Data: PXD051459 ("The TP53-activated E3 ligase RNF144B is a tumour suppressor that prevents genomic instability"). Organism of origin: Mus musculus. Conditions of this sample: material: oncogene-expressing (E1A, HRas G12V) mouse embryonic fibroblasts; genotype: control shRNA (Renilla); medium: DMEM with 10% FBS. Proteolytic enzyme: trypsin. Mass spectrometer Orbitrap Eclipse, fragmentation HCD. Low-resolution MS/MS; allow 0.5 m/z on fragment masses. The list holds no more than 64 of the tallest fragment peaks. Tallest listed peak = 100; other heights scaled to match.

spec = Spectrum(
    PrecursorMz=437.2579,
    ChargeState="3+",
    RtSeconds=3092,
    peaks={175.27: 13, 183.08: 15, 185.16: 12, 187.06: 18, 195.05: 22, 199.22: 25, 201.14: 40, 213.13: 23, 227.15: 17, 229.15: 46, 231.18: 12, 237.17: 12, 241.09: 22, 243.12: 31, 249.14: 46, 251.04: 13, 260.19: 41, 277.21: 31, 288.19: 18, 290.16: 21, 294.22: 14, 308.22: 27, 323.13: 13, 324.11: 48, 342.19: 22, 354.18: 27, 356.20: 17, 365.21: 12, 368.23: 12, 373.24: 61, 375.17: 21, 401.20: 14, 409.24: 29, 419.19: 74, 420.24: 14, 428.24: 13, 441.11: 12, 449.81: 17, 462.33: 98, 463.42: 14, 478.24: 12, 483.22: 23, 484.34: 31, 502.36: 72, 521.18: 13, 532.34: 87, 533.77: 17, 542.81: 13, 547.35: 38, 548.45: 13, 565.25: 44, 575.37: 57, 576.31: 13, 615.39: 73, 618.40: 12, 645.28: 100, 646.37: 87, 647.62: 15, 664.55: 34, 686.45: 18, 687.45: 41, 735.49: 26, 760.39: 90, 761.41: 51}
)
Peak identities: {"y1": 175.27, "b4²⁺": 183.08, "b2": 237.17, "y2": 288.19, "b3": 294.22, "b4": 365.21, "b8²⁺": 368.23, "y7²⁺": 373.24, "y3": 375.17, "y4": 462.33, "y4 13C": 463.42, "b5": 478.24, "b6": 565.25, "y5": 575.37, "y5 13C": 576.31, "b8": 735.49}
Best match: VHGALSVALSSIR - 0.99
Formula: C57H100N18O17
Precursor mass error: +0.4 ppm
Backbone bonds with an ion: 10 of 12
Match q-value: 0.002
Protein's organism: Mus musculus
Specificity: one end was not made by the enzyme
Order not shown by the fragments: V1-H2, V7-A8